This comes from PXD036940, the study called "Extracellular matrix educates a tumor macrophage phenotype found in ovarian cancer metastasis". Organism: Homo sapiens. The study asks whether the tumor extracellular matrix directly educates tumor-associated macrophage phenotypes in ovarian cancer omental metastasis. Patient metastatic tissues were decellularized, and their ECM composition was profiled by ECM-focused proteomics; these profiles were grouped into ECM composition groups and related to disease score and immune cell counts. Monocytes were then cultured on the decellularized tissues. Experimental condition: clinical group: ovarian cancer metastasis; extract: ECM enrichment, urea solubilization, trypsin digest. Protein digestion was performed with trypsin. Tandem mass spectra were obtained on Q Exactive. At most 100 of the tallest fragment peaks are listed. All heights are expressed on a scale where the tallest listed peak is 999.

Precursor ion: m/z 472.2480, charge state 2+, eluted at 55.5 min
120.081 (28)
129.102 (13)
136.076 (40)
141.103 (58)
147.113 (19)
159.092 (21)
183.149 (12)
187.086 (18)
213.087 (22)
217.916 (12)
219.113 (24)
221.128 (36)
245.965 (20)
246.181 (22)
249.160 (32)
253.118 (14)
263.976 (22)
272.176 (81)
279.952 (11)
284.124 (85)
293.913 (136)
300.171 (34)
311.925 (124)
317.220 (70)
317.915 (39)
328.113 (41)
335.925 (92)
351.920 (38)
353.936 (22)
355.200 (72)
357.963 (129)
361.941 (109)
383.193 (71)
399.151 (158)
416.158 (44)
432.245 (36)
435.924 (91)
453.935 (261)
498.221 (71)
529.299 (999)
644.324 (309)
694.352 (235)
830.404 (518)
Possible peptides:
- IWDPDAVK, very high
Elemental formula: C44H66N10O13
Theoretical neutral mass: 942.4811 Da
Precursor mass error: +0.4 ppm
Explained intensity: 58%
Bonds covered: 7 of 7
Precursor neutral mass: 942.481 Da
Peak annotations: 129.102 is y1-H2O+, 147.113 is y1+, 159.092 is W immonium, 213.087 is internal DP, 246.181 is y2+, 272.176 is a2+, 284.124 is internal PDA, 300.171 is b2+, 317.220 is y3+, 328.113 is internal DPD, 383.193 is internal PDAV, 399.151 is internal DPDA, 432.245 is y4+, 529.299 is y5+, 644.324 is y6+, 830.404 is y7+